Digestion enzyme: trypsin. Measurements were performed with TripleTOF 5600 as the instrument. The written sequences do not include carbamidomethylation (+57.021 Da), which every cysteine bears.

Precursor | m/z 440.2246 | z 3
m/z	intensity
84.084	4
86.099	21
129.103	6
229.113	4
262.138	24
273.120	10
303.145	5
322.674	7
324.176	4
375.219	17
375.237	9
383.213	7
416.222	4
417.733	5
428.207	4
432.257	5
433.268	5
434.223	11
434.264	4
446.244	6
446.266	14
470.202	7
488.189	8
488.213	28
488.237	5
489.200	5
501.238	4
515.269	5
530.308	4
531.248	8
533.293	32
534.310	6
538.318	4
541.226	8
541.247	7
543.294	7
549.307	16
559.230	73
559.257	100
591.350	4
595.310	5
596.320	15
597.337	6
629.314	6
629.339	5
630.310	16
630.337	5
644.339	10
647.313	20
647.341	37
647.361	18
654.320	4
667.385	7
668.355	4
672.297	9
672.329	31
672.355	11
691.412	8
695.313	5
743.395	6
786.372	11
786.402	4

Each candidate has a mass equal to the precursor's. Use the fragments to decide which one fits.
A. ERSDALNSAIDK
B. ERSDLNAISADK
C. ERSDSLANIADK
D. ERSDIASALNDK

Candidate A: ERSDALNSAIDK.

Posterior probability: 0.99
Ion assignments: immonium L/I at 86.099; y1-H2O+ at 129.103; y2+ at 262.138; internal NSA at 273.120; y6++ at 324.176; y3+ at 375.219; b8-H2O++ at 428.207; parent-H2O+++ at 434.223; y4+ at 446.266; b4-H2O+ at 470.202; b4+ at 488.213; a5+ at 531.248; y5+ at 533.293; b5-H2O+ at 541.226; b5+ at 559.257; y11++ at 595.310; y6-H2O+ at 629.314; y6-NH3+ at 630.310; a6+ at 644.339; y6+ at 647.341; b6-H2O+ at 654.320; b6+ at 672.329; y7-NH3+ at 743.395; b7+ at 786.372